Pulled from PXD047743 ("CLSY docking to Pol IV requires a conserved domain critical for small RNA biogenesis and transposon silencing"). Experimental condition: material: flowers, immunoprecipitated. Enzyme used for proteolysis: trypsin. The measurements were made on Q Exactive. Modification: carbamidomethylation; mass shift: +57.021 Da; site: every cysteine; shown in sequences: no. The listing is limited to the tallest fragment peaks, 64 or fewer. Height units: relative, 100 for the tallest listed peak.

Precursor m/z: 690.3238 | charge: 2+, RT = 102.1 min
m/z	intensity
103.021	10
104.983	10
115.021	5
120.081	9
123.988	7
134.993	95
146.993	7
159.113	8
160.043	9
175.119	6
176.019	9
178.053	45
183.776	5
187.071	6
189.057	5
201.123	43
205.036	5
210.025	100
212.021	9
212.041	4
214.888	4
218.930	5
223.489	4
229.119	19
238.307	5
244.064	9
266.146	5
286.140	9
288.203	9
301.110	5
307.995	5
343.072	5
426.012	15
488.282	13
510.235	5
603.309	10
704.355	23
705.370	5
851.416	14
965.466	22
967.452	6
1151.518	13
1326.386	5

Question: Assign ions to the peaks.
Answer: 120.081: imm F; 175.119: y1; 201.123: a2; 229.119: b2; 286.140: b3; 288.203: y2; 488.282: y4; 603.309: y5; 704.355: y6; 851.416: y7; 965.466: y8

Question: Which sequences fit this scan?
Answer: DLGENFTDAEIR
Conf.: 99%

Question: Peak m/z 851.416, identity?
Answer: The ion at m/z 851.416 is y7, corresponding to the last 7 residues (FTDAEIR), charge 1+.